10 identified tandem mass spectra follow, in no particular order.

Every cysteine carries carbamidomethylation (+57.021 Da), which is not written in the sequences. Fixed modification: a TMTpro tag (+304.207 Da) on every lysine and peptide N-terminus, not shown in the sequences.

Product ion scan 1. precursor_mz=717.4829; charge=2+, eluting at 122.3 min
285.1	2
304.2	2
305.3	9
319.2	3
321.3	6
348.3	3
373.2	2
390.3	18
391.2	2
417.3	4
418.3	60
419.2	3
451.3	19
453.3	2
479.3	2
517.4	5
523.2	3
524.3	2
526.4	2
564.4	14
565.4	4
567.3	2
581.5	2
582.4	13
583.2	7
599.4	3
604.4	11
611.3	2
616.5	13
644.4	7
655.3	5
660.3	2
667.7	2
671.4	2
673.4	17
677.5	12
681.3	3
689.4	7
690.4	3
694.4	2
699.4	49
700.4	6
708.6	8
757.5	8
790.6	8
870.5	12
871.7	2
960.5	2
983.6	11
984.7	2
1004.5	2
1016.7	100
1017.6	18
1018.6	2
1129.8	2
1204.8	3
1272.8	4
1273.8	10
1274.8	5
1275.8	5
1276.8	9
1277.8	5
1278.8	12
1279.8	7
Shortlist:
#1 LPELLLK (strong, 90%)
Modified residues: only the fixed ones
Molecular formula: C56[13C]14H122N10[15N]4O16
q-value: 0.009
Peaks accounted for: 390.3 = a1, 418.3 = b1, 419.2 = b1 iso1, 451.3 = y1, 564.4 = y2, 565.4 = y2 iso1, 616.5 = a3, 644.4 = b3, 677.5 = y3, 708.6 = prec-18^2, 757.5 = b4, 790.6 = y4, 870.5 = b5, 871.7 = b5 iso1, 983.6 = b6, 984.7 = b6 iso1, 1016.7 = y6, 1017.6 = y6 iso1

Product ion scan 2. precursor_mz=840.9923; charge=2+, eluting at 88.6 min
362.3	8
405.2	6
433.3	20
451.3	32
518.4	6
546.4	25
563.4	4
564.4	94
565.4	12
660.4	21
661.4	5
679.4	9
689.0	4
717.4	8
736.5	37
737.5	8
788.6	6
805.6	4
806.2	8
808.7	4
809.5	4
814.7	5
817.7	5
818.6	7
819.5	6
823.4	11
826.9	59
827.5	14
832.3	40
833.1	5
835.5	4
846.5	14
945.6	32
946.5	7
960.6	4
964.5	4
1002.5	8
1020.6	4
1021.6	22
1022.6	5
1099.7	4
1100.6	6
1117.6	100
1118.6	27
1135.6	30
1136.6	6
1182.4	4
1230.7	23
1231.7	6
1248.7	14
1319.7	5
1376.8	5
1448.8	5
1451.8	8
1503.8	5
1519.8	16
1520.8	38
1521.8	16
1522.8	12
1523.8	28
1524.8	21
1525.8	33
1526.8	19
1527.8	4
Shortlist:
#1 GAINGEVGDLK (very strong, 99%)
Modified residues: only the fixed ones
Molecular formula: C61[13C]14H127N15[15N]4O23
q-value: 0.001
Peaks accounted for: 362.3 = b1, 405.2 = a2, 433.3 = b2, 451.3 = y1, 518.4 = a3, 546.4 = b3 or y2-18, 564.4 = y2, 565.4 = y2 iso1, 660.4 = b4, 679.4 = y3, 717.4 = b5, 736.5 = y4, 737.5 = y4 iso1, 832.3 = prec-18^2, 835.5 = y5, 846.5 = b6, 945.6 = b7, 964.5 = y6, 1002.5 = b8, 1021.6 = y7, 1022.6 = y7 iso1, 1099.7 = b9-18, 1100.6 = b9-17, 1117.6 = b9, 1135.6 = y8, 1136.6 = y8 iso1, 1230.7 = b10, 1248.7 = y9, 1319.7 = y10

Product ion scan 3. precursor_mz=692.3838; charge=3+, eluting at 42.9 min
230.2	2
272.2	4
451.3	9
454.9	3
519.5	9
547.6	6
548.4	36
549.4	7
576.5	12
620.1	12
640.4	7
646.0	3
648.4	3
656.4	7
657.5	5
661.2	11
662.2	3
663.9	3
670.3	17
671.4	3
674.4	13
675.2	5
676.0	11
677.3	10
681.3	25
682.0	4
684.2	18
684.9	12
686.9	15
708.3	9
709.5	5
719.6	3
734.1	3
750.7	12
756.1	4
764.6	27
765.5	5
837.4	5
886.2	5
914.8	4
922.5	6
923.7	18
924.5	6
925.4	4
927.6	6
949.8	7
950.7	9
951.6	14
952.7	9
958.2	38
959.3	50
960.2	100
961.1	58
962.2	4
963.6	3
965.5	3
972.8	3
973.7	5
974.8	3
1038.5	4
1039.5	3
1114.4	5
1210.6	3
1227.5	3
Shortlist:
#1 GKNENSECPK (very strong, 99%)
Modified residues: only the fixed ones
Molecular formula: C69[13C]21H150N18[15N]6O28S
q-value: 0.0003
Peaks accounted for: 451.3 = y1, 519.5 = b4^2 or y6^2, 548.4 = y2, 549.4 = y2 iso1, 576.5 = b5^2, 620.1 = b6^2, 684.2 = b7^2, 708.3 = y3, 709.5 = y3 iso1, 764.6 = b8^2, 837.4 = y4, 1038.5 = y6, 1039.5 = y6 iso1

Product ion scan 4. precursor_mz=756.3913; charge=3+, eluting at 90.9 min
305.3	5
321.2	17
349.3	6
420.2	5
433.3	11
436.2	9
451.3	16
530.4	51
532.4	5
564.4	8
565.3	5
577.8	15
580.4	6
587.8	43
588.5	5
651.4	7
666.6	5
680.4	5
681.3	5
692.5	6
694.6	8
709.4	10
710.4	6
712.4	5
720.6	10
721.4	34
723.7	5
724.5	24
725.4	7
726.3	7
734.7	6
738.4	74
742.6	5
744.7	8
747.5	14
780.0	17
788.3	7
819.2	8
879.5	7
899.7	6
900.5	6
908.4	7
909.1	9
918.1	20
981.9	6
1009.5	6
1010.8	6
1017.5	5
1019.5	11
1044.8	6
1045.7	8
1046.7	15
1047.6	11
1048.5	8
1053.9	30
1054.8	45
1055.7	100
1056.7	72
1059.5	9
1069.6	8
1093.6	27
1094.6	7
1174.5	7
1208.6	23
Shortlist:
#1 QFEGLVDDCEYKR (very strong, 99%)
Modified residues: only the fixed ones
Molecular formula: C87[13C]14H157N21[15N]4O31S
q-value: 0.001
Peaks accounted for: 433.3 = b1, 530.4 = y5^2, 580.4 = b2, 587.8 = y6^2, 681.3 = a3, 709.4 = b3, 710.4 = b3 iso1, 738.4 = a4, 780.0 = y10^2, 879.5 = b5, 899.7 = y4, 909.1 = y12-18^2, 918.1 = y12^2, 1059.5 = y5, 1093.6 = b7, 1094.6 = b7 iso1, 1174.5 = y6, 1208.6 = b8

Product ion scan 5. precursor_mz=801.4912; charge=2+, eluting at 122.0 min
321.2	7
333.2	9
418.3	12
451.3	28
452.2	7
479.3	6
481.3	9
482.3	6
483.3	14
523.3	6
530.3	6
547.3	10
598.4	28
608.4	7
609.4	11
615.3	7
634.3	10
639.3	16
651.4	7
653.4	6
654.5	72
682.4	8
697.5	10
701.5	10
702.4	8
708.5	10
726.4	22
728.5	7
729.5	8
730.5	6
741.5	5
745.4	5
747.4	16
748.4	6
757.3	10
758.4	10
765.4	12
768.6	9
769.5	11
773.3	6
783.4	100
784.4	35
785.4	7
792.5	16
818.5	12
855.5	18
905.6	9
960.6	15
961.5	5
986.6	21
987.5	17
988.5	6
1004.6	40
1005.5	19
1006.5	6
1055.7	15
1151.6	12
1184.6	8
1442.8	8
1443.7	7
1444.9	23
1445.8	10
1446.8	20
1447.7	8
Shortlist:
#1 LESIASVFK (very strong, 99%)
Modified residues: only the fixed ones
Molecular formula: C62[13C]14H126N12[15N]4O20
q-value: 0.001
Peaks accounted for: 418.3 = b1, 451.3 = y1, 452.2 = y1 iso1, 530.3 = b2-17, 547.3 = b2, 598.4 = y2, 634.3 = b3, 697.5 = y3, 747.4 = b4, 748.4 = b4 iso1, 792.5 = prec-18^2, 818.5 = b5, 855.5 = y5, 905.6 = b6, 986.6 = b7-18, 1004.6 = b7, 1005.5 = b7 iso1, 1055.7 = y7, 1151.6 = b8, 1184.6 = y8

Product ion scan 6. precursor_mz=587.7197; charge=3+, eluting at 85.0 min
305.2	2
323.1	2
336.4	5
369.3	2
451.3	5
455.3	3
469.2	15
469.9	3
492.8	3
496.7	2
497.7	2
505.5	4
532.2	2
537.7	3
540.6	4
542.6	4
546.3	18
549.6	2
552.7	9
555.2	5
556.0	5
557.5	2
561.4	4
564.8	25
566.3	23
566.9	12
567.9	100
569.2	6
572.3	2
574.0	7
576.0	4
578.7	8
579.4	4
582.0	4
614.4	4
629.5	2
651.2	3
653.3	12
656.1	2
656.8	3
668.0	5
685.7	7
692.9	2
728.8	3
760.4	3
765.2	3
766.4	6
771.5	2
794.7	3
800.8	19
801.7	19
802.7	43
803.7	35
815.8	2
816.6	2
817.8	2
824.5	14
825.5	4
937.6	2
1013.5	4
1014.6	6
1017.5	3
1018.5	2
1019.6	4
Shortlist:
#1 SLKPLYK (strong, 90%)
Modified residues: only the fixed ones
Molecular formula: C65[13C]21H144N12[15N]6O19
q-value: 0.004
Peaks accounted for: 451.3 = y1, 469.2 = b3^2, 614.4 = y2, 685.7 = y6^2, 824.5 = y4, 825.5 = y4 iso1, 937.6 = b3

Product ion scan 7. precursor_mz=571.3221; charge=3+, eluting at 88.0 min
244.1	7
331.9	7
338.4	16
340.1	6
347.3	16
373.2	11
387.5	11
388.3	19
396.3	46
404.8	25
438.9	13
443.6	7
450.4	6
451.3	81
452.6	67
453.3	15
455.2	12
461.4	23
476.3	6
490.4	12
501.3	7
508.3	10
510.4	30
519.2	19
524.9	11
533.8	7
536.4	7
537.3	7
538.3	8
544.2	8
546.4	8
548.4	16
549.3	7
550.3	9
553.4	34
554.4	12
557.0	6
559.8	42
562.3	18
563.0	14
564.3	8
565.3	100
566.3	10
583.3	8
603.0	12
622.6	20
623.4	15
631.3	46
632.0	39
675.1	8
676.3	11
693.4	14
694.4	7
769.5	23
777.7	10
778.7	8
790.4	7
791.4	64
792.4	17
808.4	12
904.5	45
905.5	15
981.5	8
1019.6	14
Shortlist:
#1 M[Oxidation]LPEIDQNK (very strong, 98%)
Modified residues: oxidation on M1
Molecular formula: C62[13C]14H128N14[15N]4O23S
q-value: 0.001
Peaks accounted for: 347.3 = y3^2, 396.3 = b4^2, 404.8 = y4^2, 451.3 = y1, 461.4 = y5^2, 501.3 = b6-18^2, 510.4 = b6^2, 548.4 = y2-17 or b2-17, 565.3 = y2 or b2, 631.3 = b8^2 or y8^2, 693.4 = y3, 694.4 = y3 iso1, 790.4 = y4-18, 791.4 = b4, 792.4 = b4 iso1, 808.4 = y4, 904.5 = b5, 905.5 = b5 iso1, 1019.6 = b6

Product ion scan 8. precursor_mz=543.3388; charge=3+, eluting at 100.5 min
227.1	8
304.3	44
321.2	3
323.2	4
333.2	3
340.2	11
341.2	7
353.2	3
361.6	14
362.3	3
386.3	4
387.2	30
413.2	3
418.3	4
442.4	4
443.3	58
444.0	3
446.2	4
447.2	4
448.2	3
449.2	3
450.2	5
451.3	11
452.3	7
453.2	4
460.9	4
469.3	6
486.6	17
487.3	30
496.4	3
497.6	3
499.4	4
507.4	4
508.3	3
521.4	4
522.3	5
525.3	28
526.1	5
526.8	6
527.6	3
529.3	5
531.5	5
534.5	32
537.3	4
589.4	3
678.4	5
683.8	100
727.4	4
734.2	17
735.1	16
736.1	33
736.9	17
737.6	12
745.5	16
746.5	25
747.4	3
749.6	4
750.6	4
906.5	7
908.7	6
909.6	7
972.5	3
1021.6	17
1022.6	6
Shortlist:
#1 ILFLDDKR (strong, 90%)
Modified residues: only the fixed ones
Molecular formula: C63[13C]14H128N14[15N]4O19
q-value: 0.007
Peaks accounted for: 304.3 = y2^2, 361.6 = y3^2, 387.2 = b4-18^2, 418.3 = b1, 531.5 = b2, 589.4 = y2-18, 678.4 = b3, 906.5 = b5, 1021.6 = b6, 1022.6 = b6 iso1

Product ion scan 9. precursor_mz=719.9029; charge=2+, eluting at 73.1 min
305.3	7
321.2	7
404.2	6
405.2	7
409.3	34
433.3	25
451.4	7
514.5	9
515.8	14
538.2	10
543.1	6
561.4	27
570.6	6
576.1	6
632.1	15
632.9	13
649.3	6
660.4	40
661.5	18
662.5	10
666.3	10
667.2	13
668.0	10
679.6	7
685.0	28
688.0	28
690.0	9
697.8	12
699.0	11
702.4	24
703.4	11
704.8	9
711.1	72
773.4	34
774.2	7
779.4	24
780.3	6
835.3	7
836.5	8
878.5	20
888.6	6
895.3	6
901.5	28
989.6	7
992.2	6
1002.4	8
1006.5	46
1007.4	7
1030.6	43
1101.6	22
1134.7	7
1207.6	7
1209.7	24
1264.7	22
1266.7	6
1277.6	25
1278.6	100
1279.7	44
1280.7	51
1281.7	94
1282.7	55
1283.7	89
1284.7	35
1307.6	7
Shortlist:
#1 QQVLQEAYR (very strong, 99%)
Modified residues: only the fixed ones
Molecular formula: C57[13C]7H104N16[15N]2O19
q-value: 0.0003
Peaks accounted for: 321.2 = y2-17, 405.2 = a1, 409.3 = y3, 433.3 = b1, 538.2 = y4, 561.4 = b2, 649.3 = y5-17, 660.4 = b3, 661.5 = b3 iso1, 666.3 = y5, 711.1 = prec-18^2, 773.4 = b4, 779.4 = y6, 780.3 = y6 iso1, 878.5 = y7, 901.5 = b5, 989.6 = y8-17, 1006.5 = y8, 1007.4 = y8 iso1, 1030.6 = b6, 1101.6 = b7, 1264.7 = b8

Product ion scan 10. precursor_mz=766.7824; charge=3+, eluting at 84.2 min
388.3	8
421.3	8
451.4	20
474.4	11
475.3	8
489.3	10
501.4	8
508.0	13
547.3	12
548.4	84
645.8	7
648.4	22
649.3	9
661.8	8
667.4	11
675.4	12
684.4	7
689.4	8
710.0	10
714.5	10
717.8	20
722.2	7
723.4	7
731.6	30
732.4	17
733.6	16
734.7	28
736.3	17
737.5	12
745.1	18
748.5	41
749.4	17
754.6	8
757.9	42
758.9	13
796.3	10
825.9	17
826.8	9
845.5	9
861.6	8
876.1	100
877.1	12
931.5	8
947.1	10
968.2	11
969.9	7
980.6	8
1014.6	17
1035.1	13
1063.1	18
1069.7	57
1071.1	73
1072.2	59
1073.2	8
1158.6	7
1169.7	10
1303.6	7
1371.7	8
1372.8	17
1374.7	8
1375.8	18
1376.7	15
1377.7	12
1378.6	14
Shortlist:
#1 TLEGPENCLKPK (very strong, 99%)
Modified residues: only the fixed ones
Molecular formula: C83[13C]21H175N19[15N]6O29S
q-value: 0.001
Peaks accounted for: 451.4 = y1, 501.4 = b2-18, 548.4 = y2, 648.4 = b3, 649.3 = b3 iso1, 684.4 = y6^2, 825.9 = y9^2, 876.1 = b10^2, 931.5 = b6, 947.1 = y11^2, 980.6 = y3

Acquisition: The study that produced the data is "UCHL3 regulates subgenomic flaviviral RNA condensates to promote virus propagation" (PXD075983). Source organism: Homo sapiens. Sample details: strain: HEK293; material: streptavidin pulldown of cell lysate; extract: biotinylated proteins (BASU proximity labelling, streptavidin enrichment); mixed conditions: ZIKV sfRNA-BoxB or control RNA motif, Zika virus or mock infection. Peptides were produced with trypsin as the protease. Spectra were acquired by CID fragmentation; the instrument was Q Exactive HF. Expect fragment mass errors of up to 0.5 m/z.